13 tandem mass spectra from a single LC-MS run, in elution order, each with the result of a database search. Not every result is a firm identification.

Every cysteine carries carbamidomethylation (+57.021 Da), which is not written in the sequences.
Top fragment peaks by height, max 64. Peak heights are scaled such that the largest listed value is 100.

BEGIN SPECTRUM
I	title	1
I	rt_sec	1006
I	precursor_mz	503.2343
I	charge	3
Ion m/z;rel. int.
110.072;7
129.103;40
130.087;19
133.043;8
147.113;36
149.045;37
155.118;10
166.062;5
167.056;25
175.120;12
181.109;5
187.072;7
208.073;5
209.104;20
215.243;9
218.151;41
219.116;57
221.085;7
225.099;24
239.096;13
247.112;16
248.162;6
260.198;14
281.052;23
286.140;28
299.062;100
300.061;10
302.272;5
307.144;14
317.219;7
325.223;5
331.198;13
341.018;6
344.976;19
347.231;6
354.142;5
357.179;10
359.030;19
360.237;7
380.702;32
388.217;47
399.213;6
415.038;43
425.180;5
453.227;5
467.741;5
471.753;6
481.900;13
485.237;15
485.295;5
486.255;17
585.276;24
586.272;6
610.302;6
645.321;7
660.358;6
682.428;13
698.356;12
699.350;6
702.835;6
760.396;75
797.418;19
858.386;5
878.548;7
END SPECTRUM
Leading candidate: SHEAM(+15.99)AGAM(+15.99)KDVTK (90%)
Formula: C60H102N18O23S2
Mass error: +0.3 ppm
Matched intensity: 15%
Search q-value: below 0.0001
Protein's organism: Ectocarpus siliculosus
Order not fixed by the main ion series: S1-H2, M5-D11
Fragment ions: 147.113 (y1), 248.162 (y2), 347.231 (y3), 225.099 (b2), 354.142 (b3), 425.180 (b4), 129.103 (y1-H2O), 130.087 (y1-NH3), 481.900 (precursor-CH4SO³⁺), 110.072 (H immonium)

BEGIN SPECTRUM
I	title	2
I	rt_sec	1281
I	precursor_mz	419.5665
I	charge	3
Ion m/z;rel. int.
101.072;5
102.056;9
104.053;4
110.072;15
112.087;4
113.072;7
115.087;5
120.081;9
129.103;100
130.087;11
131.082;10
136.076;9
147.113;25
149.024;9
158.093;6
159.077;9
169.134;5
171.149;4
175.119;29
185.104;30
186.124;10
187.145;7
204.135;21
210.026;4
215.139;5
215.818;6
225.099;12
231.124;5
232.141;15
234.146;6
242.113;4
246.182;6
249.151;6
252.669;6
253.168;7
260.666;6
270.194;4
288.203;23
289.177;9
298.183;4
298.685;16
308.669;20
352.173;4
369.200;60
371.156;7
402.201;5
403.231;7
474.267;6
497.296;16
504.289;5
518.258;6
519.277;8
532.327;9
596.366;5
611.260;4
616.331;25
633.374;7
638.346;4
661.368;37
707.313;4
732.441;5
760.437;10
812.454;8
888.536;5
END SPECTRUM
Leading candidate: GTTGKPVPGSEVK (99%)
Formula: C54H93N15O19
Mass error: +0.4 ppm
Matched intensity: 31%
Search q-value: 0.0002
Protein's organism: Ectocarpus siliculosus
Order not fixed by the main ion series: G1-T2, T3-K5, P6-V7, G9-E11
Fragment ions: 147.113 (y1), 246.182 (y2), 519.277 (y5), 616.331 (y6), 308.669 (y6²⁺), 812.454 (y8), 159.077 (b2), 129.103 (y1-H2O), 130.087 (y1-NH3), 242.113 (b3-H2O), 131.082 (a2), 102.056 (E immonium)
Probable co-eluting peptide: LRYVEVKHGR [z=3] - 175.119 (y1), 232.141 (y2), 270.194 (b2), 369.200 (y3), 497.296 (y4), 532.327 (b4), 596.366 (y5), 661.368 (b5), 760.437 (b6), 888.536 (b7)

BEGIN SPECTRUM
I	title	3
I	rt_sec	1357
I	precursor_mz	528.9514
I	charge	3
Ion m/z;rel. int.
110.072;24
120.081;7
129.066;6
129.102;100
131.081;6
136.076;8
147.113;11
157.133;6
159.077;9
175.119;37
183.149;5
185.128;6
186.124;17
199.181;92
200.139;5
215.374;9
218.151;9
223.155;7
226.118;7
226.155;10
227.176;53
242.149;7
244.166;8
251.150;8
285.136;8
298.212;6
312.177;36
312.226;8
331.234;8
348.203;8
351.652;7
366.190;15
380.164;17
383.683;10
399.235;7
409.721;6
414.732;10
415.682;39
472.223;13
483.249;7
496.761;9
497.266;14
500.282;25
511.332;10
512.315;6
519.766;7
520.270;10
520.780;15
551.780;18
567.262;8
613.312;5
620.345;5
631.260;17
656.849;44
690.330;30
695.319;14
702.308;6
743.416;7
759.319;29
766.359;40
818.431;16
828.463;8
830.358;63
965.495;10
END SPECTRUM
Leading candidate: SGKPLHFKGSSFHR (99%)
Formula: C72H109N23O18
Mass error: +0.2 ppm
Matched intensity: 24%
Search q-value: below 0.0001
Protein's organism: Ectocarpus siliculosus
Order not fixed by the main ion series: S1-K3, P4-L5, G9-F12
Fragment ions: 175.119 (y1), 312.177 (y2), 690.330 (y6), 818.431 (y7), 409.721 (y7²⁺), 965.495 (y8), 483.249 (y8²⁺), 551.780 (y9²⁺), 656.849 (y11²⁺), 242.149 (b5²⁺), 620.345 (b6), 348.203 (int PLH), 110.072 (H immonium), 120.081 (F immonium)
Probable co-eluting peptide: LLAGAGM(+15.99)DHR [z=2] - 227.176 (b2), 298.212 (b3), 631.260 (y5), 759.319 (y7), 830.358 (y8)

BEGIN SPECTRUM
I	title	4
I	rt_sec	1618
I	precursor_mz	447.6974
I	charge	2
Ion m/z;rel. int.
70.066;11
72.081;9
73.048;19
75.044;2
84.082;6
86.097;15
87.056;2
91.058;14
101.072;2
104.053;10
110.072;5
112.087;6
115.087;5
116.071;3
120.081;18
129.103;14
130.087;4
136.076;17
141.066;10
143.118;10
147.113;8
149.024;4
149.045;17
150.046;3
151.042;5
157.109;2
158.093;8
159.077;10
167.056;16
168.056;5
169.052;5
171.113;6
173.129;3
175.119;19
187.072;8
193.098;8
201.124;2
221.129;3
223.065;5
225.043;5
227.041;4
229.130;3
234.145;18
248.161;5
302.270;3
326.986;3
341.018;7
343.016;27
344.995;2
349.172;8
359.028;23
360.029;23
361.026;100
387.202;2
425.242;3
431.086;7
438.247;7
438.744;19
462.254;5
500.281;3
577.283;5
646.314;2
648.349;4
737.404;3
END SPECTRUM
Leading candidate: ADMDIDSK (90%)
Formula: C35H59N9O16S
Mass error: +0.2 ppm
Matched intensity: 18%
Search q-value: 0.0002
Protein's organism: Ectocarpus siliculosus
Order not fixed by the main ion series: A1-D2
Fragment ions: 147.113 (y1), 234.145 (y2), 349.172 (y3), 462.254 (y4), 577.283 (y5), 187.072 (b2), 129.103 (y1-H2O), 130.087 (y1-NH3), 159.077 (a2), 84.082 (K-NH3 immonium), 86.097 (L/I immonium), 104.053 (M immonium)

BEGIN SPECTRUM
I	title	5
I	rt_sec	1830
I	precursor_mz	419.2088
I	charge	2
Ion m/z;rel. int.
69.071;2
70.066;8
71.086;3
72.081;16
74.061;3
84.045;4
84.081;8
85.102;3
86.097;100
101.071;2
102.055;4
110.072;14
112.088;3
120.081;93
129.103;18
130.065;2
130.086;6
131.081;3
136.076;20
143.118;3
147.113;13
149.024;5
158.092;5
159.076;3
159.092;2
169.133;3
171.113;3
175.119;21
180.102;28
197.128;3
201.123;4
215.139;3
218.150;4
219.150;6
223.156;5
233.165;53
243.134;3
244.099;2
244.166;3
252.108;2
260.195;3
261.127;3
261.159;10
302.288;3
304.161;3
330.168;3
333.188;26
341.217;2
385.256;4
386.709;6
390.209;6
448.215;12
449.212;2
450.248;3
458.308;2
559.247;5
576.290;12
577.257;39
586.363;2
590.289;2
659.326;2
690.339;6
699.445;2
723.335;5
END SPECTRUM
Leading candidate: FLEDGTR (98%)
Formula: C36H56N10O13
Mass error: +0.3 ppm
Matched intensity: 61%
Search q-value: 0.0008
Protein's organism: Ectocarpus siliculosus
Order not fixed by the main ion series: G5-T6
Fragment ions: 175.119 (y1), 333.188 (y3), 448.215 (y4), 577.257 (y5), 690.339 (y6), 261.159 (b2), 158.092 (y1-NH3), 559.247 (y5-H2O), 233.165 (a2), 131.081 (int GT-CO), 159.076 (int GT), 215.139 (int LE-CO), 243.134 (int LE), 74.061 (T immonium), 84.045 (E-H2O immonium), 86.097 (L/I immonium), 102.055 (E immonium), 112.088 (R-NH3 immonium), 120.081 (F immonium)

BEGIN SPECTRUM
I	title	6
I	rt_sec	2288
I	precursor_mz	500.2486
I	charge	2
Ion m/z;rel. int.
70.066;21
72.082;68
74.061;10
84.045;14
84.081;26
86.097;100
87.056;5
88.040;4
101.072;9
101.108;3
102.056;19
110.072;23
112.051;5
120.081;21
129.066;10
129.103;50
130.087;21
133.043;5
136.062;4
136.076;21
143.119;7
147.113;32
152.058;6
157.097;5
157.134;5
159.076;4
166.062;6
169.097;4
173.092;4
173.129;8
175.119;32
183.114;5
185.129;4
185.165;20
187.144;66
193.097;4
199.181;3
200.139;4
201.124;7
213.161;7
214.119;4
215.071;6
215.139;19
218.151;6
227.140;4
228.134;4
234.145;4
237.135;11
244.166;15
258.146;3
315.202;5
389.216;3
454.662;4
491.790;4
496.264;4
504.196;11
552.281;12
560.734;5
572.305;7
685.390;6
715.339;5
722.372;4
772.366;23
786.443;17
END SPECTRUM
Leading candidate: AGVGYYVDR (99%)
Formula: C45H66N12O14
Mass error: +0.5 ppm
Matched intensity: 23%
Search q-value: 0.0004
Protein's organism: Ectocarpus siliculosus
Order not fixed by the main ion series: A1-G2, V7-D8
Fragment ions: 175.119 (y1), 389.216 (y3), 552.281 (y4), 715.339 (y5), 772.366 (y6), 129.066 (b2), 228.134 (b3), 101.072 (a2), 200.139 (a3), 214.119 (int GVG), 72.082 (V immonium), 88.040 (D immonium), 136.076 (Y immonium)
Probable co-eluting peptide: TLTLEQAPK [z=2] - 147.113 (y1), 215.139 (b2), 244.166 (y2), 315.202 (y3), 572.305 (y5), 685.390 (y6), 786.443 (y7)

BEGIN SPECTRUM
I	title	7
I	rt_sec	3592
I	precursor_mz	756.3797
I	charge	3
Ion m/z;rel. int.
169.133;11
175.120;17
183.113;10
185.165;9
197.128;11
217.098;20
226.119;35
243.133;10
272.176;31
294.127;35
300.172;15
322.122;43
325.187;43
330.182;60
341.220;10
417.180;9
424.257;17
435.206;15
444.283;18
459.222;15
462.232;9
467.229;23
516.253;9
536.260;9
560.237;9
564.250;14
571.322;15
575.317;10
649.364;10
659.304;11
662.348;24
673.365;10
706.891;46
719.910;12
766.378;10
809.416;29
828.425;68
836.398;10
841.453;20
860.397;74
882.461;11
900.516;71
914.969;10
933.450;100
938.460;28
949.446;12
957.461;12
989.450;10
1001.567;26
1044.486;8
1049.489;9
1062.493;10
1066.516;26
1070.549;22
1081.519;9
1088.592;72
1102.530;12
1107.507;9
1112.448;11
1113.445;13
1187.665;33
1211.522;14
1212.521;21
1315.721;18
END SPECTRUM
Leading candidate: VKETPM(+15.99)GEVTIQEFSLESAR (90%)
Formula: C97H159N25O35S
Mass error: +1.0 ppm
Matched intensity: 11%
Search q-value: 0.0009
Protein's organism: Ectocarpus siliculosus
Order not fixed by the main ion series: V1-I11, E17-A19
Fragment ions: 175.120 (y1), 462.232 (y4), 575.317 (y5), 662.348 (y6), 809.416 (y7), 938.460 (y8), 1066.516 (y9), 1049.489 (y9-NH3), 536.260 (b10-NH3²⁺)
Probable co-eluting peptide: VPQVSTPTLVEVSR [z=2] - 197.128 (b2), 325.187 (b3), 424.257 (b4), 900.516 (y8), 1001.567 (y9), 1088.592 (y10), 1187.665 (y11), 1315.721 (y12)

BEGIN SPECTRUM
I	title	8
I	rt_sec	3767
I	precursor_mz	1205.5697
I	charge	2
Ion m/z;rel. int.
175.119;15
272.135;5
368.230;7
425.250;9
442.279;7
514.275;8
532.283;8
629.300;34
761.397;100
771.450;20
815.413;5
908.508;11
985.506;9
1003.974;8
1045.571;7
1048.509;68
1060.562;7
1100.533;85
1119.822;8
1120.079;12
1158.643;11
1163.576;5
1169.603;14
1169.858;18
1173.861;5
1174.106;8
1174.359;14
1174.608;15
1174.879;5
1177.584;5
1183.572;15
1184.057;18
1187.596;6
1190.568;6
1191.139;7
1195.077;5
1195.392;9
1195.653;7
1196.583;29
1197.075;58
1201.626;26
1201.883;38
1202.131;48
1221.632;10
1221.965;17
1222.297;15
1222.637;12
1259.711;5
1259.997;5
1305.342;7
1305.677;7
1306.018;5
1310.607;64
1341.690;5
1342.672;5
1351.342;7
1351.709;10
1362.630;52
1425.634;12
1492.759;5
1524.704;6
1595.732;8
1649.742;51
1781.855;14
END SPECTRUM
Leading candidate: VNSGRDSVAVDFDTADSTMGPLR (90%)
Formula: C99H160N30O38S
Mass error: +0.7 ppm
Matched intensity: 49%
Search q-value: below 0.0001
Protein's organism: Ectocarpus siliculosus
Order not fixed by the main ion series: V1-R5, S7-V8, F12-D13, T14-D16, S17-M19, G20-L22
Fragment ions: 175.119 (y1), 442.279 (y4), 761.397 (y7), 1048.509 (y10), 1310.607 (y12), 1425.634 (y13), 1524.704 (y14), 1595.732 (y15), 1781.855 (y17), 514.275 (b5), 629.300 (b6), 985.506 (b10), 1100.533 (b11), 1362.630 (b13), 1649.742 (b16), 368.230 (y3-NH3), 425.250 (y4-NH3), 272.135 (int RD)

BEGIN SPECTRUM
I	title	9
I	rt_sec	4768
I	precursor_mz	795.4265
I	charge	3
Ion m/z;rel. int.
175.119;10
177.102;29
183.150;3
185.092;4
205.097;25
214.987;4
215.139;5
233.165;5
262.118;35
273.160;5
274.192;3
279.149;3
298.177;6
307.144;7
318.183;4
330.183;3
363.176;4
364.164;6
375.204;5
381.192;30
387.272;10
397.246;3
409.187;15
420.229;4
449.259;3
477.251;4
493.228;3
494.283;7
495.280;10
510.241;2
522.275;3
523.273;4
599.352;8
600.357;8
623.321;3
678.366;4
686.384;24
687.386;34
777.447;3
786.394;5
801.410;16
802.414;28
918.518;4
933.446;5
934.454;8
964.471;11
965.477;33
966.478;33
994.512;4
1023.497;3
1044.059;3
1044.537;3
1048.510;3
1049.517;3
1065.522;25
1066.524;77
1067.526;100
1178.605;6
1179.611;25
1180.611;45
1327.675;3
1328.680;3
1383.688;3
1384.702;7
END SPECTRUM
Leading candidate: SPIVSFTEQHNLLGMAAVTQLK (60%); alternatively anything else (40%)
Fragment ions: 918.518 (y9), 994.512 (y18²⁺), 1044.059 (y19²⁺), 185.092 (b2), 298.177 (b3), 397.246 (b4)
Probable co-eluting peptide: GFGFITYDSPDIVR [z=2] - 175.119 (y1), 205.097 (b2), 262.118 (b3), 387.272 (y3), 409.187 (b4), 522.275 (b5), 599.352 (y5), 623.321 (b6), 686.384 (y6), 801.410 (y7), 964.471 (y8), 1065.522 (y9), 1178.605 (y10)

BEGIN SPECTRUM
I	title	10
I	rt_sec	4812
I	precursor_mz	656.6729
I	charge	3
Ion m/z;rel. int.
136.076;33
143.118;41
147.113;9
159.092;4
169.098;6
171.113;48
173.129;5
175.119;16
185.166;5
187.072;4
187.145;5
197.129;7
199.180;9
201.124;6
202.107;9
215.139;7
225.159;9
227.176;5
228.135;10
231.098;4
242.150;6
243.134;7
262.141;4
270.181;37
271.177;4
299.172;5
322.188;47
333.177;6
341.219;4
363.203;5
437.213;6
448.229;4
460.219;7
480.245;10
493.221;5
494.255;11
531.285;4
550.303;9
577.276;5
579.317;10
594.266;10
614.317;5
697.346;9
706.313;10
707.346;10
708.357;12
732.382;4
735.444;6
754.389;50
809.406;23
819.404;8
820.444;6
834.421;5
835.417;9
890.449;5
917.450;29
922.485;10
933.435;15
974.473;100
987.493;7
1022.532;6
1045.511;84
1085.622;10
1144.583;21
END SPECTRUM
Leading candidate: MSTLKDEAGILTEVFADK (90%)
Formula: C86H142N20O30S
Mass error: +2.4 ppm
Matched intensity: 11%
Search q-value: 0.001
Protein's organism: Ectocarpus siliculosus
Order not fixed by the main ion series: M1-G9
Fragment ions: 147.113 (y1), 262.141 (y2), 333.177 (y3), 480.245 (y4), 579.317 (y5), 708.357 (y6), 809.406 (y7), 922.485 (y8), 933.435 (b9)

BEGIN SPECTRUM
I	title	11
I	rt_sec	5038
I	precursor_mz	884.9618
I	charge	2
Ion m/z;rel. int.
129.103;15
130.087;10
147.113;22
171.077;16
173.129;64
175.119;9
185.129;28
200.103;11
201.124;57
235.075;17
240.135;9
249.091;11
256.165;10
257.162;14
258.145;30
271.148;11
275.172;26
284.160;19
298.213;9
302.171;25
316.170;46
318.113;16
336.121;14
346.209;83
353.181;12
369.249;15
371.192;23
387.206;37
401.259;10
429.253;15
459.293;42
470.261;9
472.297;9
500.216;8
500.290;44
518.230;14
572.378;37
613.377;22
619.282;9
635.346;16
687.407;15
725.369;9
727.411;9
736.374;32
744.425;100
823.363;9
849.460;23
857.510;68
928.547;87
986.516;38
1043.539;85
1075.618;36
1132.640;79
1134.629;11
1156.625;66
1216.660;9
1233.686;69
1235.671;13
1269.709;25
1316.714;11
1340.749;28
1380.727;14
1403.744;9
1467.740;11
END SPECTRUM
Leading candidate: SLTSM(+15.99)TGFALGDLLAQK (99%)
Formula: C77H129N19O26S
Mass error: +0.8 ppm
Matched intensity: 62%
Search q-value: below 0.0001
Protein's organism: Ectocarpus siliculosus
Order not fixed by the main ion series: S1-L2
Fragment ions: 147.113 (y1), 275.172 (y2), 346.209 (y3), 459.293 (y4), 572.378 (y5), 687.407 (y6), 744.425 (y7), 857.510 (y8), 928.547 (y9), 1075.618 (y10), 1132.640 (y11), 1233.686 (y12), 1380.727 (y13), 201.124 (b2), 302.171 (b3), 129.103 (y1-H2O), 130.087 (y1-NH3), 257.162 (y2-H2O), 258.145 (y2-NH3), 1216.660 (y12-NH3), 725.369 (y14-H2O²⁺), 284.160 (b3-H2O), 371.192 (b4-H2O), 518.230 (b5-H2O), 619.282 (b6-H2O), 823.363 (b8-H2O), 173.129 (a2), 185.129 (int AL), 200.103 (int AQ), 235.075 (int SM(+15.99)), 249.091 (int M(+15.99)T), 298.213 (int LLA), 318.113 (int TSM(+15.99)-H2O), 336.121 (int TSM(+15.99))

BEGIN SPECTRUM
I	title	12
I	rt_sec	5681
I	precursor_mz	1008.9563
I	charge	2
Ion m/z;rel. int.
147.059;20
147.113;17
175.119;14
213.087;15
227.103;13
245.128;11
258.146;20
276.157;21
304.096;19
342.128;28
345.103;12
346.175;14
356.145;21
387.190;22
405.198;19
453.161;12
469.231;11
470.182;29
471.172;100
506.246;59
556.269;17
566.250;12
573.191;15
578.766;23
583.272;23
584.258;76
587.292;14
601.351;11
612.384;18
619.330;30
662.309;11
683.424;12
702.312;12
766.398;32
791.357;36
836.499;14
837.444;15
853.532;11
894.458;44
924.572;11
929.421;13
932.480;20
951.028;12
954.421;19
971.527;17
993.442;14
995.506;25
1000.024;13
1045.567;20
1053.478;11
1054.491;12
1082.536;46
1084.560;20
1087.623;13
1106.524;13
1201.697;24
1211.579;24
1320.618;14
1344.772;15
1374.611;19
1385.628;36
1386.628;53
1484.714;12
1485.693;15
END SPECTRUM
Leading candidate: M(+15.99)GTDYIDVLSFGDWPER (90%)
Formula: C90H129N21O30S
Mass error: +2.3 ppm
Matched intensity: 6%
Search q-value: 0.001
Protein's organism: Ectocarpus siliculosus
Order not fixed by the main ion series: M1-I6, D7-V8, S10-G12, W14-E16
Fragment ions: 175.119 (y1), 587.292 (y4), 702.312 (y5), 993.442 (y8), 1106.524 (y9), 1320.618 (y11)

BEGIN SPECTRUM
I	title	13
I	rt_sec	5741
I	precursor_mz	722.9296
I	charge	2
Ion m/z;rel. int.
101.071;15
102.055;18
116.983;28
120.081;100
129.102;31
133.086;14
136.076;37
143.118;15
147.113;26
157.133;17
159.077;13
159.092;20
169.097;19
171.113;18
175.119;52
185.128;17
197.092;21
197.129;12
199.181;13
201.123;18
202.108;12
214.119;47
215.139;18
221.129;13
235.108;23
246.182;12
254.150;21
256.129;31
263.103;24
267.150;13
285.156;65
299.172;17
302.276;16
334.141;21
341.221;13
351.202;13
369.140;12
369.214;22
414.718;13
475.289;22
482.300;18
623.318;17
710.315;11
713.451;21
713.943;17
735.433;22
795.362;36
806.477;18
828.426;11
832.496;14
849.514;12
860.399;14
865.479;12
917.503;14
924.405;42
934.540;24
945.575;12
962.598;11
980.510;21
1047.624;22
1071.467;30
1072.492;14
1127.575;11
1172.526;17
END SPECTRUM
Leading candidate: VNALLQAFISQLK (99%)
Formula: C67H113N17O18
Mass error: -0.2 ppm
Matched intensity: 32%
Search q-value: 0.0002
Protein's organism: Ectocarpus siliculosus
Order not fixed by the main ion series: V1-N2, F8-I9, S10-L12
Fragment ions: 147.113 (y1), 475.289 (y4), 735.433 (y6), 806.477 (y7), 934.540 (y8), 1047.624 (y9), 214.119 (b2), 285.156 (b3), 129.102 (y1-H2O), 917.503 (y8-NH3), 197.092 (b2-NH3), 299.172 (int NAL), 101.071 (Q immonium), 120.081 (F immonium)
Probable co-eluting peptide: GTLTFEGDATFER [z=2] - 159.077 (b2), 175.119 (y1), 623.318 (y5), 795.362 (y7), 924.405 (y8), 1172.526 (y10)

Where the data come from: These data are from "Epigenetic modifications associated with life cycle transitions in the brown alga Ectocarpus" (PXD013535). The biological source of the sample is Ectocarpus siliculosus. Conditions of this sample: strain: Ec32; material: histones from isolated nuclei; extract: acid-extracted histones, SDS-PAGE gel band, protease digest. Proteolysis: trypsin. Fragmentation was carried out by HCD, with Q Exactive HF-X as the instrument.